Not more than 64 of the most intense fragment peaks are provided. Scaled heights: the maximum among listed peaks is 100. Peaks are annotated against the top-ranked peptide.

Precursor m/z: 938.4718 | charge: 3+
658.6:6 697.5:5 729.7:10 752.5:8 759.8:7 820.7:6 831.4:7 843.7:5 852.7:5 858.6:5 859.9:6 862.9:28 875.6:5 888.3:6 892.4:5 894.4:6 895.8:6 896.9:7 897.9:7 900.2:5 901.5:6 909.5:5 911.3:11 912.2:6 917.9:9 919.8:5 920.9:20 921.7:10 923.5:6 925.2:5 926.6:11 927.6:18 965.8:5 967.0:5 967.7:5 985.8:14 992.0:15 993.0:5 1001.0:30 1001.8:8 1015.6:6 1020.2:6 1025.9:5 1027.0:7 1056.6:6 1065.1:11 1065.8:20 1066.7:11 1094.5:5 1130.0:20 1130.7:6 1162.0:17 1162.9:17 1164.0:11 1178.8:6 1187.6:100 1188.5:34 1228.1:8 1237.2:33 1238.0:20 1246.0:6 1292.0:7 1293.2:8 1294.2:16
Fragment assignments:
y13^2	729.7
y17-H2O^2	927.6
y18^2	1001.0
y19^2	1065.1
y20^2	1130.0
y21^2	1187.6
y23^2	1293.2
Peptide call: VELVDEEQPFAVIVDYAHTPDALSR (prob. 0.99)
Precursor error: +0.6 ppm; Share of listed intensity explained: 27%; Cleavages seen: 6 of 24; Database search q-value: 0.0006

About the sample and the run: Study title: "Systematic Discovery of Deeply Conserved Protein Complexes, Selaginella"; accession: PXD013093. Sample source (organism): Selaginella moellendorffii. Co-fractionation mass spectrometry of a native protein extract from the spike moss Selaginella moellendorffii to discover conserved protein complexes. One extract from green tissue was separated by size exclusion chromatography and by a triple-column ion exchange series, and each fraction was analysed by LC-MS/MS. For digestion, trypsin was used. Instrument used: Orbitrap Fusion Lumos. Low-resolution MS/MS; allow 0.5 m/z on fragment masses.